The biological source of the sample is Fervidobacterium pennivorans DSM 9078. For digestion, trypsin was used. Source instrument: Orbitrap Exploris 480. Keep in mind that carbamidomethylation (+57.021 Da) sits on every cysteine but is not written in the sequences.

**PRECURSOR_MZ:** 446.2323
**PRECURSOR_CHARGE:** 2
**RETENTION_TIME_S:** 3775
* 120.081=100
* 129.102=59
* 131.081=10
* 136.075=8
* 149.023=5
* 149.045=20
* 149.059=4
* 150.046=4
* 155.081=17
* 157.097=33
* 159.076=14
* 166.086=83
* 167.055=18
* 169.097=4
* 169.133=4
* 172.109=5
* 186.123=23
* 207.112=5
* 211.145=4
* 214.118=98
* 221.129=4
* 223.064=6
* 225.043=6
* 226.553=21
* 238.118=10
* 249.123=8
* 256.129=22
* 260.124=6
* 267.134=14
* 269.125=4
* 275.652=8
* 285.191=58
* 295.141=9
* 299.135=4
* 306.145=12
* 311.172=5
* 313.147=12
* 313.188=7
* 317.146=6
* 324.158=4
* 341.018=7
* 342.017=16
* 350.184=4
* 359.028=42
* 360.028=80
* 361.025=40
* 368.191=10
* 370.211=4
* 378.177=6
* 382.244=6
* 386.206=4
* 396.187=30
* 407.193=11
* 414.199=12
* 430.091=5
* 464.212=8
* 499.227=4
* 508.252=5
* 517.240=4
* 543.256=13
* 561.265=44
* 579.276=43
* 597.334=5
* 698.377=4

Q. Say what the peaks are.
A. 166.086: y1 +F, 267.134: y2 +T, 324.158: y3 +G, 579.276: y6 +PGT, 157.097: b2 +VG, 214.118: b3 +G, 313.188: b4 +V, 249.123: y2-H2O, 306.145: y3-H2O, 407.193: y4-H2O, 464.212: y5-H2O, 561.265: y6-H2O, 129.102: a2, 186.123: a3, 285.191: a4, 131.081: GT-CO internal, 155.081: PG internal, 159.076: GT internal, 238.118: PGT-H2O internal, 256.129: PGT internal, 260.124: TGT internal, 311.172: GGVP internal, 317.146: GTGT internal, 414.199: PGTGT internal, 120.081: imm F

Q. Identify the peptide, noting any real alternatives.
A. VGGVPGTGTF 99%